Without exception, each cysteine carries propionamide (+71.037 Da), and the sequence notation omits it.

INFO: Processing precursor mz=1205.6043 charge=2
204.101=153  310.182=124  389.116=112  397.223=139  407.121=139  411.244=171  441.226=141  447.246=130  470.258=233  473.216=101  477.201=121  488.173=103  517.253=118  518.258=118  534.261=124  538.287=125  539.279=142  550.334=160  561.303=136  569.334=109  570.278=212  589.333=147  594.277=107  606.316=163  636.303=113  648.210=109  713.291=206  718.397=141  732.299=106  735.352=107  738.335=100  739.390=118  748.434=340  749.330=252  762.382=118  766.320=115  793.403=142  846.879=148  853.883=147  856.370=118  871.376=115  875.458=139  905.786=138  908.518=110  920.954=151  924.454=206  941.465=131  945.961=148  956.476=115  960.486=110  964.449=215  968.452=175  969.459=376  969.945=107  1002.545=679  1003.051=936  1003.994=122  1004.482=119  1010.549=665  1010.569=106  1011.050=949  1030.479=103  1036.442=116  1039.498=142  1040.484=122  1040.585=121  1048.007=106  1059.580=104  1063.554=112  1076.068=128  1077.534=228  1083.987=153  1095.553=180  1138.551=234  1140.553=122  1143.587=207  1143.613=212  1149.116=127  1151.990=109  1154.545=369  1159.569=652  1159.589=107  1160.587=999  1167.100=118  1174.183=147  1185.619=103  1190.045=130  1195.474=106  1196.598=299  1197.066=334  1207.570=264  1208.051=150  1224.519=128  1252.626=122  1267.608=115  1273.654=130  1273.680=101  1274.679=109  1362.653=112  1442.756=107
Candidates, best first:
  N[Deamidated]SGMPPGAAAIAVLPVTLDTPM[Oxidation]NR	45%
  N[Deamidated]SGMPPGAAAIAVLPVTLDTP[Oxidation]MNR	10%
These differ only in where the modification sits.
Neutral mass: 2409.194 Da
Peak identities under the best match:
m/z 488.173: b5
m/z 713.291: b8
m/z 732.299: y6-NH3
m/z 749.330: y6
m/z 766.320: b9-H2O
m/z 968.452: b11
m/z 1010.549: y20 2+
m/z 1011.050: y20 2+ iso1
m/z 1039.498: b12
m/z 1076.068: y21 2+
m/z 1095.553: y22-H2O 2+
m/z 1138.551: b13
m/z 1159.569: y10
m/z 1196.598: precursor-H2O 2+
m/z 1442.756: y13

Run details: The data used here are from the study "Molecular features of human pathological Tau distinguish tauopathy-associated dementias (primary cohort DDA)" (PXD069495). Organism of origin: Homo sapiens. The sample: material: cerebral cortex; clinical group: Alzheimer disease; extract: sarkosyl-insoluble fraction. Digest: trypsin. Data were collected on timsTOF Pro.